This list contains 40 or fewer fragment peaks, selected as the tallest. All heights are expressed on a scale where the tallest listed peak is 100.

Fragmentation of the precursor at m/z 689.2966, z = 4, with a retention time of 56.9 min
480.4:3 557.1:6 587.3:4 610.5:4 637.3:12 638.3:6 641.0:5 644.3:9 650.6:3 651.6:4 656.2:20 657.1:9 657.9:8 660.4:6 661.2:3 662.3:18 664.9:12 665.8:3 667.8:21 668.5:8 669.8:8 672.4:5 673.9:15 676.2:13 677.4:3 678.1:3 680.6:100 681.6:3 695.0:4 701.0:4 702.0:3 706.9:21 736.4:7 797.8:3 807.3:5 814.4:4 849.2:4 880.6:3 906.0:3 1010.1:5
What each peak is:
637.3: y5 or b5
664.9: precursor-H3PO4 4+
673.9: b17 3+
706.9: b18 3+
736.4: y6
807.3: y7
880.6: b14 2+
Best hit: HIKEEPLS(+79.97)EEEPC(+57.02)TSTAVPS(+79.97)PEK
Est. probability: 0.45
Next best: HIKEEPLSEEEPC(+57.02)TS(+79.97)TAVPS(+79.97)PEK, 0.20; HIKEEPLSEEEPC(+57.02)T(+79.97)STAVPS(+79.97)PEK, 0.10; none of these, 0.25
The site of the modification is ambiguous.

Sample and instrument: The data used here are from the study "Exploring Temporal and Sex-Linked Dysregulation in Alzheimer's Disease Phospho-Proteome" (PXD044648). The material is from Mus musculus. The sample: material: hippocampus; time: 9 months of age; extract: TiO2-enriched phosphopeptides. Peptides were produced with trypsin as the protease. Acquisition: CID on LTQ Orbitrap Elite. MS2 resolution: low (0.5 m/z tolerance).